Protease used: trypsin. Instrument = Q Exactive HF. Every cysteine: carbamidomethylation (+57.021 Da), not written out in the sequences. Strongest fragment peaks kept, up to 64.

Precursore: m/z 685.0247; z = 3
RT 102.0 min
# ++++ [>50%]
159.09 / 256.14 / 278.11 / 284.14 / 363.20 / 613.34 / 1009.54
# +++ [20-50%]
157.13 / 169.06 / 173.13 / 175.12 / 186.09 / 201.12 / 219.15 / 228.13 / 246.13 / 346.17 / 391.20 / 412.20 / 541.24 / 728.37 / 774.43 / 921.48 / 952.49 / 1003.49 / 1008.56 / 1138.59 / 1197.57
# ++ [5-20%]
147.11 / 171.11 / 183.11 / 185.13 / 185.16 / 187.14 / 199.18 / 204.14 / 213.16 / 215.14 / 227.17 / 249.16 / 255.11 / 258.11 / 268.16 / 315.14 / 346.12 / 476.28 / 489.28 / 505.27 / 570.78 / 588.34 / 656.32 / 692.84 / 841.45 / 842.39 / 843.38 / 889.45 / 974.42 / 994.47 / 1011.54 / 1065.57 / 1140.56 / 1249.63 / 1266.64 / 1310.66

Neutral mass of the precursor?
2052.052 Da [(m/z − 1.00728) × 3].

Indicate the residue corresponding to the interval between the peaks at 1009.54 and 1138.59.
Taking the difference yields 129.05, in agreement with glutamate (E), residue mass 129.04.

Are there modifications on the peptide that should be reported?
Yes, this peptide carries deamidation on N13.

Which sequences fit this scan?
GGYILPWQEPALN(deam)THLSR
Conf.: firm, 98%

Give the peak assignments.
159.09: imm(W), 175.12: y1, 278.11: b3, 363.20: a4, 391.20: b4, 412.20: int. PWQ, 505.27: y9^2+, 541.24: int. PWQE, 613.34: y5, 728.37: y6, 841.45: y7, 1009.54: y9, 1138.59: y10, 1266.64: y11

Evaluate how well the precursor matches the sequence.
The computed m/z is 685.0216; the error is therefore +4.6 ppm.

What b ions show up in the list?
b3 and b4.